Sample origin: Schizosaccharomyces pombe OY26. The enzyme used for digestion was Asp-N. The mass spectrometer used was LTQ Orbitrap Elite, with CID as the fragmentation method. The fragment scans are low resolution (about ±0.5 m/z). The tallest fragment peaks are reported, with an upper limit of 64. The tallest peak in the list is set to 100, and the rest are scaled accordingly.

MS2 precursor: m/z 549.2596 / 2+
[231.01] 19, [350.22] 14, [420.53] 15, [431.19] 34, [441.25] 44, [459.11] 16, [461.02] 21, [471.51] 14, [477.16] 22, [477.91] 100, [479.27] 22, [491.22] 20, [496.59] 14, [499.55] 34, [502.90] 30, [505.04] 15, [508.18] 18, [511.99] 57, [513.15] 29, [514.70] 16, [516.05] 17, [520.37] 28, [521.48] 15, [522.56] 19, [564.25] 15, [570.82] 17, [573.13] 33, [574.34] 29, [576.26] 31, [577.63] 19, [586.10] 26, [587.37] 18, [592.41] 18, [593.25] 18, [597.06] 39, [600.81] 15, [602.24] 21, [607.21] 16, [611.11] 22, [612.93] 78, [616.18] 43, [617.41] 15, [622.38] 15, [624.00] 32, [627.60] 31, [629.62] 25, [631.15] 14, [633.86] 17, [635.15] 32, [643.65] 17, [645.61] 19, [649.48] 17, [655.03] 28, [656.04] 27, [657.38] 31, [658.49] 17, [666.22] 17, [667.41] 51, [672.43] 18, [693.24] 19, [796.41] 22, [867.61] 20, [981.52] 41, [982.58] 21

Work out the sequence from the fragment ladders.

With a charge of 2+, the precursor at m/z 549.2596 amounts to 1096.505 Da as a neutral molecule.

Stepping through the y ions from the C-terminus, beginning from water plus a proton (19.018):
y(n) 441.25: +422.23 = a stretch of undetermined residues
y(n) 667.41: +226.16 = a mass that would fit E + P, or L/I + L/I
y(n) 796.41: +129.00 = E
y(n) 867.61: +71.20 = A
Subtract the last y ion from the whole peptide (MH+): 229.90 = a mass that would fit D + D, or E + T, or M + V

Take a proton (1.007) as the start and read the b series from the N-terminus:
b2 231.01: +230.00 = a mass that would fit D + D, or E + T, or M + V
b4 431.19: +200.18 = a mass that would fit A + E, or L/I + S, or T + V
b6 657.38: +226.19 = a mass that would fit E + P, or L/I + L/I
What is left from the last b ion to MH+ less water: 422.12 = a stretch of undetermined residues

What the steps support is [230.00]AE[226.19][422.23]; they leave the rest open.

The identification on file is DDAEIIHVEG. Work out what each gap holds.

230.00: DD, 230.054 by calculation
226.19: II, 226.168 by calculation
422.23: HVEG, 422.191 by calculation
The whole peptide comes to 1096.504 Da, against 1096.505 measured.

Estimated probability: 99%
Fragment annotation: [(231.01, "b2+"), (431.19, "b4+"), (441.25, "y4+"), (511.99, "b9++"), (657.38, "b6+"), (658.49, "b6+ M+1"), (667.41, "y6+"), (796.41, "y7+"), (867.61, "y8+")]